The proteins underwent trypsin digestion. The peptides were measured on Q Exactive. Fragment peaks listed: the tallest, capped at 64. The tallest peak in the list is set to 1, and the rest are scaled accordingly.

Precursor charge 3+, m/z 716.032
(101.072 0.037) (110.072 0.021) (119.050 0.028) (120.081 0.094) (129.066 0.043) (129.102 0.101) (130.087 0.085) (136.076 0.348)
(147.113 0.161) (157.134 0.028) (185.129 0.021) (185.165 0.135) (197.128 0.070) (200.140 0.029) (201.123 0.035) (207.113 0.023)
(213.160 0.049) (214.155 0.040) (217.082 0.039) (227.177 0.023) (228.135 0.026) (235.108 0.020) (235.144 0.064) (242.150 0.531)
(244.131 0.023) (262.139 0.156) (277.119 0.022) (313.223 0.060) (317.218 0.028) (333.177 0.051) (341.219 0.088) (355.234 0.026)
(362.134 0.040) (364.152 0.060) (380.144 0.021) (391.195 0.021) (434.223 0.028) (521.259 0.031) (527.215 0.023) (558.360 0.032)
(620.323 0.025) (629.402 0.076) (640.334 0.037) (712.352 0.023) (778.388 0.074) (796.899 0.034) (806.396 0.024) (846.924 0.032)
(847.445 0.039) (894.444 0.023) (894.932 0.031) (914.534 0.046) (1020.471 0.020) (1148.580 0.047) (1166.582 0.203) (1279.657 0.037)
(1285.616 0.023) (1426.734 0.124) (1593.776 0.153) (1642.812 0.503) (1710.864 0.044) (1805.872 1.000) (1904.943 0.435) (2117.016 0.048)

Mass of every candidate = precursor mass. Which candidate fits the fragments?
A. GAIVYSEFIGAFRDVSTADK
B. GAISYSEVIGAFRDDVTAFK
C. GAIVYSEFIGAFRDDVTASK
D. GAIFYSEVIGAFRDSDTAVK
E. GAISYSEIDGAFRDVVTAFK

A (GAIVYSEFIGAFRDVSTADK).

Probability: 99%
Peak assignments: y1 at 147.113, y2 at 262.139, y3 at 333.177, y4 at 434.223, y5 at 521.259, y6 at 620.323, y11 at 1166.582, y12 at 1279.657, y12^2 at 640.334, y13 at 1426.734, y14^2 at 778.388, y15 at 1642.812, y16 at 1805.872, y17 at 1904.943, b2 at 129.066, b3 at 242.150, b4 at 341.219, y1-H2O at 129.102, y1-NH3 at 130.087, y2-H2O at 244.131, y11-H2O at 1148.580, y16-H2O^2 at 894.444, y16-NH3^2 at 894.932, a2 at 101.072, a3 at 214.155, a4 at 313.223, internal AI-CO at 157.134, internal AI at 185.129, internal IV-CO at 185.165, internal IV at 213.160, internal SE at 217.082, internal EF at 277.119, internal YSE-H2O at 362.134, internal SEF at 364.152, internal YSE at 380.144, internal YSEF at 527.215, F immonium at 120.081, Y immonium at 136.076